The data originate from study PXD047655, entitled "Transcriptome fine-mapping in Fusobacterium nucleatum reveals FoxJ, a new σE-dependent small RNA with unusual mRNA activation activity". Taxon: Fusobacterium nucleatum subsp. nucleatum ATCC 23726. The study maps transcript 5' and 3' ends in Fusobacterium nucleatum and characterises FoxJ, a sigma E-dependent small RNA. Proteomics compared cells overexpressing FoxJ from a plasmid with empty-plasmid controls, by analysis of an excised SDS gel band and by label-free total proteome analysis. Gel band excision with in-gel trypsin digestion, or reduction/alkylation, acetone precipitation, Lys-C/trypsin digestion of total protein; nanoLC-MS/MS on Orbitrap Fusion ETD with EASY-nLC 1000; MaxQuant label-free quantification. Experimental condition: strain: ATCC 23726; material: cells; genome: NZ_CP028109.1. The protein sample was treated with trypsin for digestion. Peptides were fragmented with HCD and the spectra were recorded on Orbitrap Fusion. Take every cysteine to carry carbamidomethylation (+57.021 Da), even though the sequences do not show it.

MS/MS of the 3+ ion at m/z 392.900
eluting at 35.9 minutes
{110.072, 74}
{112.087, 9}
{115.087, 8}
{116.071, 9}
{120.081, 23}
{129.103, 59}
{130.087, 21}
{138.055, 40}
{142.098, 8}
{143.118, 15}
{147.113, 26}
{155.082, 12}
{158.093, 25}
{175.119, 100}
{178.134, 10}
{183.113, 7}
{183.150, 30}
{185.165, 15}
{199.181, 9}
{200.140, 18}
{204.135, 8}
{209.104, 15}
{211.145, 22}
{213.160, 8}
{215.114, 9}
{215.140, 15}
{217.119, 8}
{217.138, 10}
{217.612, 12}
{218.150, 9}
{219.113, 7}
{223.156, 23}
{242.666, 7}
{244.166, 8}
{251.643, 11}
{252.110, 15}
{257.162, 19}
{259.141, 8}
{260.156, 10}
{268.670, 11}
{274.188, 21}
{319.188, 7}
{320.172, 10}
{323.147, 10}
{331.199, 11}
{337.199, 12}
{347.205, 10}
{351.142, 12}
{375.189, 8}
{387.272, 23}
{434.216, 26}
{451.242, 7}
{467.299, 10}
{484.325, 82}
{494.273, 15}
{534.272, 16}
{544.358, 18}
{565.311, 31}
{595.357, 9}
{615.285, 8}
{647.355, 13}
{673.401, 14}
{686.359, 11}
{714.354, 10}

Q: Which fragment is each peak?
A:
110.072: imm(H)
112.087: imm(R-NH3)
158.093: y1-NH3+
175.119: y1+
183.113: b2-NH3+
183.150: int. PI-CO
185.165: int. IV-CO
200.140: b2+
209.104: int. AH
211.145: int. PI
213.160: int. IV
217.119: b4-H2O++
217.612: b4-NH3++
242.666: y4++
252.110: int. HN
257.162: y2-NH3+
274.188: y2+
319.188: b3-H2O+
320.172: b3-NH3+
323.147: int. AHN
337.199: b3+
387.272: y3+
434.216: b4-NH3+
451.242: b4+
467.299: y4-NH3+
484.325: y4+
595.357: y5-H2O+

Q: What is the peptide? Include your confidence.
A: KAHNLEPIVR
Conf.: 99%
Runners-up: none

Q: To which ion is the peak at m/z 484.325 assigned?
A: m/z 484.325 = y4+; the last 4 residues (PIVR), charge 1+.